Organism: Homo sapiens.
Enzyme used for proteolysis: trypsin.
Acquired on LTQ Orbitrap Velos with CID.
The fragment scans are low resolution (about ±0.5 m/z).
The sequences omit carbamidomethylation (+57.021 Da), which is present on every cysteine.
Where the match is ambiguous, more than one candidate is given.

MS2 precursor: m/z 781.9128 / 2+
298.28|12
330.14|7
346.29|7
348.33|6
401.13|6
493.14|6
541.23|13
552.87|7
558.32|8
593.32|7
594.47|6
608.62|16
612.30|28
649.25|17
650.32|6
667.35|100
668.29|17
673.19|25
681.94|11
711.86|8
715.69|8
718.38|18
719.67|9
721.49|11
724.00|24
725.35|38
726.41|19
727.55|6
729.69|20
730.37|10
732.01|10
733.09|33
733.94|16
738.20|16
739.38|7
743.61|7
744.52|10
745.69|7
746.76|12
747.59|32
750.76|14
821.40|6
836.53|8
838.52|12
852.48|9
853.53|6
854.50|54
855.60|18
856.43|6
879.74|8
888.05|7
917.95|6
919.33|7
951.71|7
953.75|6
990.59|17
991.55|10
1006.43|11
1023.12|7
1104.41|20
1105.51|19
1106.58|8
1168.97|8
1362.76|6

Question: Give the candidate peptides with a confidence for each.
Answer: VTEENK[+8.0142]ELANELR[+10.0083]
Est. probability: 0.99

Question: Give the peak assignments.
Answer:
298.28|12 [y2]
330.14|7 [b3]
346.29|7 [unassigned]
348.33|6 [unassigned]
401.13|6 [unassigned]
493.14|6 [unassigned]
541.23|13 [y4]
552.87|7 [y9++]
558.32|8 [unassigned]
593.32|7 [unassigned]
594.47|6 [unassigned]
608.62|16 [unassigned]
612.30|28 [y5]
649.25|17 [unassigned]
650.32|6 [unassigned]
667.35|100 [unassigned]
668.29|17 [unassigned]
673.19|25 [unassigned]
681.94|11 [y11++]
711.86|8 [unassigned]
715.69|8 [unassigned]
718.38|18 [unassigned]
719.67|9 [unassigned]
721.49|11 [unassigned]
724.00|24 [unassigned]
725.35|38 [y6]
726.41|19 [y6 iso1]
727.55|6 [unassigned]
729.69|20 [unassigned]
730.37|10 [unassigned]
732.01|10 [unassigned]
733.09|33 [unassigned]
733.94|16 [unassigned]
738.20|16 [unassigned]
739.38|7 [unassigned]
743.61|7 [unassigned]
744.52|10 [unassigned]
745.69|7 [unassigned]
746.76|12 [unassigned]
747.59|32 [unassigned]
750.76|14 [unassigned]
821.40|6 [b7-NH3]
836.53|8 [y7-H2O]
838.52|12 [b7]
852.48|9 [unassigned]
853.53|6 [unassigned]
854.50|54 [y7]
855.60|18 [y7 iso1]
856.43|6 [unassigned]
879.74|8 [unassigned]
888.05|7 [unassigned]
917.95|6 [unassigned]
919.33|7 [unassigned]
951.71|7 [b8]
953.75|6 [unassigned]
990.59|17 [y8]
991.55|10 [y8 iso1]
1006.43|11 [unassigned]
1023.12|7 [unassigned]
1104.41|20 [y9]
1105.51|19 [unassigned]
1106.58|8 [unassigned]
1168.97|8 [unassigned]
1362.76|6 [y11]

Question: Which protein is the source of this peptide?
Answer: Thrombospondin-1 (THBS1, P07996), residues 301 to 313.

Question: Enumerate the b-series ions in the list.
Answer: b3, b7 and b8.

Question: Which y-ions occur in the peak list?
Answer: y2, y4, y5, y6, y7, y8, y9 and y11.